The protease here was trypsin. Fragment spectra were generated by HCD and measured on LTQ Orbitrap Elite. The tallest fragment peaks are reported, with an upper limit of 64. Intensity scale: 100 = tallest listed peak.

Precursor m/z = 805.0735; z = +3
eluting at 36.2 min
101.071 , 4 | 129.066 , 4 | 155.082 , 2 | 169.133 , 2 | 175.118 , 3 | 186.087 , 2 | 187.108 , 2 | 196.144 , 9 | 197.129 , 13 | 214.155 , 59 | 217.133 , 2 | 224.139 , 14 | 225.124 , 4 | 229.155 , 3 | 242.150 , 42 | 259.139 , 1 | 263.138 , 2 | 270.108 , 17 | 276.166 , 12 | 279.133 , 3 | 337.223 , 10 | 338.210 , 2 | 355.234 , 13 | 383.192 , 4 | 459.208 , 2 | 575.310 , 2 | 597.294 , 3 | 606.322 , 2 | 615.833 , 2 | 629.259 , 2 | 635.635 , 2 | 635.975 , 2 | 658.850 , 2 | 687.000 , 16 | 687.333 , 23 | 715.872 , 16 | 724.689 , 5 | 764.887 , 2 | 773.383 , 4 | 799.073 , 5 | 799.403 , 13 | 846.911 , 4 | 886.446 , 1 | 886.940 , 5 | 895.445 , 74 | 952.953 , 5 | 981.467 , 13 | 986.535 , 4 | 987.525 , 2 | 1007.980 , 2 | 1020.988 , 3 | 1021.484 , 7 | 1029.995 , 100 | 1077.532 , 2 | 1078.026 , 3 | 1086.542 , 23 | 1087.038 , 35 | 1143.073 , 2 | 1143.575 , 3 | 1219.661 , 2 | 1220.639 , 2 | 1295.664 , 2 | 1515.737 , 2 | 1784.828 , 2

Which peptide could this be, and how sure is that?
QILPGDPFDNSSRPSQVVAETR, probability 0.99

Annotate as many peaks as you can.
a1 at 101.071; internal PG at 155.082; y1 at 175.118; a2 at 214.155; b2-H2O at 224.139; b2-NH3 at 225.124; b2 at 242.150; y2-NH3 at 259.139; internal PGD at 270.108; y2 at 276.166; b3-H2O at 337.223; b3-NH3 at 338.210; b3 at 355.234; internal LPGD at 383.192; y5 at 575.310; b6-H2O at 606.322; internal PGDPFD at 629.259; y12 2+ at 658.850; y19 3+ at 687.000; y19 3+ isotope at 687.333; y13 2+ at 715.872; y20 3+ at 724.689; y14 2+ at 773.383; p-H2O 3+ at 799.073; p-NH3 3+ at 799.403; y15 2+ at 846.911; y16-H2O 2+ at 886.446; y16-NH3 2+ at 886.940; y16 2+ at 895.445; y17 2+ at 952.953; y18 2+ at 981.467; y9 at 986.535; y19-H2O 2+ at 1020.988; y19-NH3 2+ at 1021.484; y19 2+ at 1029.995; y20-H2O 2+ at 1077.532; y20-NH3 2+ at 1078.026; y20 2+ at 1086.542; y20 2+ isotope at 1087.038; y21 2+ at 1143.073; y21 2+ isotope at 1143.575